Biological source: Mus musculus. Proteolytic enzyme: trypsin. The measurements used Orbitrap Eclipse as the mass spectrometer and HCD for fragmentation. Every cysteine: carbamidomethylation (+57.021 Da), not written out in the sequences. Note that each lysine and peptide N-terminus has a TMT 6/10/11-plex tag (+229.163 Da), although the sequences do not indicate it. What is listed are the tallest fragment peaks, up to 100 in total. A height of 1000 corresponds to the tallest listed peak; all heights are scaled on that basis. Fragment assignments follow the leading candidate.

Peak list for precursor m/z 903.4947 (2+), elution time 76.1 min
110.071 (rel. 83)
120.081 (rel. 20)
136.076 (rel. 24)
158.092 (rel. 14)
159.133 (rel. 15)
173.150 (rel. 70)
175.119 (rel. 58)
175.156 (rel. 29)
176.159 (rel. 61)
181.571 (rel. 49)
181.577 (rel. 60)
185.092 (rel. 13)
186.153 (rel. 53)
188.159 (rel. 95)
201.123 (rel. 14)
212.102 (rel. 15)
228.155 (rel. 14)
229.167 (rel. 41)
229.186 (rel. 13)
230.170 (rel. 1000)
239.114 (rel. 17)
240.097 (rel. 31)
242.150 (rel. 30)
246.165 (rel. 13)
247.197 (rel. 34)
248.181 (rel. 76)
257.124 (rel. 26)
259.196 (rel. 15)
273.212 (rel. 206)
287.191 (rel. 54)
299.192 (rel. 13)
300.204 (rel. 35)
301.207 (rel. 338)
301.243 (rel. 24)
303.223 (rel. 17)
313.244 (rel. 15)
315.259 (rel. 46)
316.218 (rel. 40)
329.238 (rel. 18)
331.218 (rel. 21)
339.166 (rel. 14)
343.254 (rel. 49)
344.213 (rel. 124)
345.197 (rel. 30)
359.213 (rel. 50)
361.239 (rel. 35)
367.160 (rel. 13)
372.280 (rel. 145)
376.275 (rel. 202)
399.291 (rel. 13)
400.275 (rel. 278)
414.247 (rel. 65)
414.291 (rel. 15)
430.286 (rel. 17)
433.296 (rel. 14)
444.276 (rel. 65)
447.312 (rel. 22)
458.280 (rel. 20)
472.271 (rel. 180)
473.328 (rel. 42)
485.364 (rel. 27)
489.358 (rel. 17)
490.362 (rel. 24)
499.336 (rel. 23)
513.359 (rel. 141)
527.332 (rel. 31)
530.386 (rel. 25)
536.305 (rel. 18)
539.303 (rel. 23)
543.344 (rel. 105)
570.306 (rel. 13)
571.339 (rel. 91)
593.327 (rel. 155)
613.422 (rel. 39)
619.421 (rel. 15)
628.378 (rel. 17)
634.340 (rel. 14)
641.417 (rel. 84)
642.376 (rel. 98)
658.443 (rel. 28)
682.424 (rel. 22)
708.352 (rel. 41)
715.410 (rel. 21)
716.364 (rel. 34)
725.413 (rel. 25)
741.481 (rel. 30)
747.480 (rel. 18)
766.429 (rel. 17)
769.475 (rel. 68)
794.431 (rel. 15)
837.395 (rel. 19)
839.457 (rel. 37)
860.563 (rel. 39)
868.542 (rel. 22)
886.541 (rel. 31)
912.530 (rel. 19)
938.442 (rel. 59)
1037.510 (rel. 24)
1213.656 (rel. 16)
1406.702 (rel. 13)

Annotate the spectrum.
230.170 intact tag | 273.212 a1 | 301.207 b1 | 372.280 a2 | 376.275 y1 | 400.275 b2 | 485.364 a3 | 513.359 b3 | 536.305 y2 | 593.327 y3 | 613.422 a4 | 641.417 b4 | 708.352 y4 | 741.481 a5 | 769.475 b5 | 837.395 y5 | 868.542 b6 | 938.442 y6 | 1037.510 y7 | 1213.656 b9 | 1406.702 y10

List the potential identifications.
AVLQQVTEDGCK
Assignment confidence: almost certain, 99%

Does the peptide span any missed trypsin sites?
Zero missed sites.

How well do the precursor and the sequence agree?
The expected m/z is 903.4952, making the error -0.6 ppm.